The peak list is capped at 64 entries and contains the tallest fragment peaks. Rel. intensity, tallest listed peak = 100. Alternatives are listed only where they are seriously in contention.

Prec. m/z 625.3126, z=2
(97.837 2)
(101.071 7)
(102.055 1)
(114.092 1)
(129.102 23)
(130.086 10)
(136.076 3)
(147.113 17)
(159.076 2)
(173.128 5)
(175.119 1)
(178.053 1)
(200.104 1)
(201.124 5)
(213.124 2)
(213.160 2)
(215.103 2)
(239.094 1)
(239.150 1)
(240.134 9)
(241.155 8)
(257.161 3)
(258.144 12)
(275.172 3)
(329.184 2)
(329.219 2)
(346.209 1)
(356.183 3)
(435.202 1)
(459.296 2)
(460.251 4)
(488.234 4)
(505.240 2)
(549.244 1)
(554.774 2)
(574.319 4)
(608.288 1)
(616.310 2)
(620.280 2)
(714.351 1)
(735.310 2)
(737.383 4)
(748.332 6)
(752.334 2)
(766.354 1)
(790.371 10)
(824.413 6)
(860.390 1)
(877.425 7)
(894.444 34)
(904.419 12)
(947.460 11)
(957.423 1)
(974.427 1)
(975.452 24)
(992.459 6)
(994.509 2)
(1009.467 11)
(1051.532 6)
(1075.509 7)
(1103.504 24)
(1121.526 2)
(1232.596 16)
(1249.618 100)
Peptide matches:
  [Formyl]-IVDYRDNAQK - 0.90
Mods: formylation on the N-terminus
Formula: C53H84N16O19
Error: +0.6 ppm
Explained intensity: 77%
Backbone bonds with an ion: 7 of 9
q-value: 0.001
Neutral mass: 1248.611 Da
Interpreted peaks:
(97.837 2) = unassigned
(101.071 7) = Q immonium
(102.055 1) = unassigned
(114.092 1) = a1
(129.102 23) = y1-H2O
(130.086 10) = y1-NH3
(136.076 3) = Y immonium
(147.113 17) = y1
(159.076 2) = unassigned
(173.128 5) = unassigned
(175.119 1) = unassigned
(178.053 1) = unassigned
(200.104 1) = int AQ
(201.124 5) = unassigned
(213.124 2) = unassigned
(213.160 2) = a2
(215.103 2) = int VD
(239.094 1) = unassigned
(239.150 1) = unassigned
(240.134 9) = unassigned
(241.155 8) = b2
(257.161 3) = y2-H2O
(258.144 12) = y2-NH3
(275.172 3) = y2
(329.184 2) = y3-NH3
(329.219 2) = unassigned
(346.209 1) = y3
(356.183 3) = b3
(435.202 1) = int DYR
(459.296 2) = unassigned
(460.251 4) = y4
(488.234 4) = b8^2
(505.240 2) = y8^2
(549.244 1) = int YRDN
(554.774 2) = y9^2
(574.319 4) = unassigned
(608.288 1) = unassigned
(616.310 2) = p-H2O^2
(620.280 2) = unassigned
(714.351 1) = y6-NH3
(735.310 2) = unassigned
(737.383 4) = unassigned
(748.332 6) = unassigned
(752.334 2) = unassigned
(766.354 1) = unassigned
(790.371 10) = b6
(824.413 6) = unassigned
(860.390 1) = unassigned
(877.425 7) = y7-NH3
(894.444 34) = y7
(904.419 12) = b7
(947.460 11) = a8
(957.423 1) = unassigned
(974.427 1) = unassigned
(975.452 24) = b8
(992.459 6) = unassigned
(994.509 2) = unassigned
(1009.467 11) = y8
(1051.532 6) = unassigned
(1075.509 7) = unassigned
(1103.504 24) = b9
(1121.526 2) = unassigned
(1232.596 16) = unassigned
(1249.618 100) = p

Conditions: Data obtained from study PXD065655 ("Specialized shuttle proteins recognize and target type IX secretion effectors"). The biological source of the sample is Flavobacterium johnsoniae. Conditions of this sample: strain: CJ1827 (streptomycin-resistant derivative of ATCC 17061); material: cell lysate; medium: Casitone Yeast Extract (CYE); extract: anti-GFP co-immunoprecipitation after DSSO cross-linking. Digested with trypsin. Spectra from Q Exactive Plus. The peak lists were processed by MaxQuant, which moves fragments of known charge to their 1+ m/z.